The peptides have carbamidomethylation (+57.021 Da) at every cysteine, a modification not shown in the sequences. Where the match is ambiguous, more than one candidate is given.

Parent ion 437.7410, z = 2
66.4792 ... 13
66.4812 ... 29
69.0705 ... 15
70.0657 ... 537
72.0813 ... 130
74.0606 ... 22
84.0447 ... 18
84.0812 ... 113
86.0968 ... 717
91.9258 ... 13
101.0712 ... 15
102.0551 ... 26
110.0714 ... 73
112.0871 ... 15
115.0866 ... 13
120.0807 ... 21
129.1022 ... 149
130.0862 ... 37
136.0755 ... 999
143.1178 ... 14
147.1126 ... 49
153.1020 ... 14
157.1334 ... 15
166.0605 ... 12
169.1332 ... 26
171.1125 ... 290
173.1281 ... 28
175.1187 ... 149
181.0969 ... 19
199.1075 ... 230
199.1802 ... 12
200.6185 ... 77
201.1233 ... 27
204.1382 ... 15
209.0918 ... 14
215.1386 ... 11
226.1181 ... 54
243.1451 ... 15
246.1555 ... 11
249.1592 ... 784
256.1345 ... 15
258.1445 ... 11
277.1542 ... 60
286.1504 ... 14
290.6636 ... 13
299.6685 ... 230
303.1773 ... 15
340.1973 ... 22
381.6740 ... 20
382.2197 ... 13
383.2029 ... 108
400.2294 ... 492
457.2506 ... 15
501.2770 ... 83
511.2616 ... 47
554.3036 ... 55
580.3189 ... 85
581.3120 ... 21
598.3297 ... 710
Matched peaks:
imm(P): 70.0657
imm(T): 74.0606
imm(Q-NH3): 84.0447
imm(L/I): 86.0968
imm(Q): 101.0712
imm(R-NH3): 112.0871
imm(Y): 136.0755
int. PT-CO: 171.1125
y1: 175.1187
int. PT-H2O: 181.0969
int. PT: 199.1075
int. PQ: 226.1181
a2: 249.1592
b2: 277.1542
y2-NH3: 286.1504
y5-H2O++: 290.6636
y5++: 299.6685
y2: 303.1773
y3-H2O: 382.2197
y3-NH3: 383.2029
y3: 400.2294
y4: 501.2770
y5-H2O: 580.3189
y5: 598.3297
Best candidate: YIPTPQR
ID confidence: 0.99
Modifications: none; Formula: C40H63N11O11; Error: -3.9 ppm; Share of listed intensity explained: 83%; Bonds covered: 5 of 6; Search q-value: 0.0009; Protein match: Elongation factor Tu (tuf, A3DJ00); Residues: 204-210; Species: Acetivibrio thermocellus; Stretches of unproven order: Y1-I2

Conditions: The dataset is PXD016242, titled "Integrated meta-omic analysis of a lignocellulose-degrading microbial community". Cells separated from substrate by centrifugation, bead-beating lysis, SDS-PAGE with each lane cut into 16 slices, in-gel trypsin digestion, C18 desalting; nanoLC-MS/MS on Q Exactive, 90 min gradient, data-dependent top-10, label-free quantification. Experimental condition: organism: SEM1b microbial consortium (Ruminiclostridium thermocellum, Coprothermobacter proteolyticus, Methanothermobacter thermautotrophicus and others); material: cells from culture; medium: spruce cellulose medium; time: 13 h. Proteolysis: trypsin. Instrument: Q Exactive (fragmentation by HCD).